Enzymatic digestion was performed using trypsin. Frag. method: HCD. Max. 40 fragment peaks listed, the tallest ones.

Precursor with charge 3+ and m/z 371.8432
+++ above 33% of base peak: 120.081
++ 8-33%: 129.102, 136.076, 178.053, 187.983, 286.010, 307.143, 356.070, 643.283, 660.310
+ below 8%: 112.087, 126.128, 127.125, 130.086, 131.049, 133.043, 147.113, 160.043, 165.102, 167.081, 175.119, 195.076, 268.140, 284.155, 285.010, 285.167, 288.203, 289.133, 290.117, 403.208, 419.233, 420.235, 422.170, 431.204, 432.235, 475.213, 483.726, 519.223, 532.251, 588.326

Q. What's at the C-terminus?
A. K (lysine).

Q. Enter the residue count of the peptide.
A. It contains 8 residues.

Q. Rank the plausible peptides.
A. FQRYPDC(cam)K - almost certain, 99%

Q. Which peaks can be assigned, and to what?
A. 112.09: R-NH3 immonium, 120.08: F immonium, 129.10: y1-H2O, 130.09: y1-NH3, 133.04: C(cam) immonium, 136.08: Y immonium, 147.11: y1, 285.17: internal QR, 289.13: y2-H2O, 290.12: y2-NH3, 307.14: y2, 422.17: y3, 432.24: b3, 475.21: y7-NH3^2+, 483.73: y7^2+, 519.22: y4, 532.25: internal RYPD